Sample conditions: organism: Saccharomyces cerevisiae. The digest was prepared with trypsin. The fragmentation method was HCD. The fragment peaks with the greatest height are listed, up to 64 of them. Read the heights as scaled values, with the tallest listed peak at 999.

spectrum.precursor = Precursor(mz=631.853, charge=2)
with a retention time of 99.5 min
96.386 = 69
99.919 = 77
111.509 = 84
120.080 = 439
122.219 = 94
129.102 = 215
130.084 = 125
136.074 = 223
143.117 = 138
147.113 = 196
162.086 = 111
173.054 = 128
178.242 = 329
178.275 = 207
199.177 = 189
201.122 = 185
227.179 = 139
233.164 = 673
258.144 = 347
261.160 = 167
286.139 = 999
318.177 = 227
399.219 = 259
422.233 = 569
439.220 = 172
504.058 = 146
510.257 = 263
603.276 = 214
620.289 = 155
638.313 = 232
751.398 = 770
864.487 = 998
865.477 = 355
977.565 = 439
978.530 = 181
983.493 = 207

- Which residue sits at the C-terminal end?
  K = lysine.

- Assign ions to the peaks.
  [(147.113, "y1"), (439.220, "y3"), (510.257, "y4"), (638.313, "y5"), (751.398, "y6"), (864.487, "y7"), (977.565, "y8"), (173.054, "b2"), (286.139, "b3"), (399.219, "b4"), (129.102, "y1-H2O"), (130.084, "y1-NH3"), (258.144, "a3"), (136.074, "imm Y")]

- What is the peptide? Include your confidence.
  DGLILLQAYEK, probability 99%

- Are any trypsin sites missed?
  Zero.

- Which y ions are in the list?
  y1, y3, y4, y5, y6, y7 and y8.

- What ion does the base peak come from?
  That peak, m/z 286.139, is b3: the first 3 residues (DGL), charge 1+.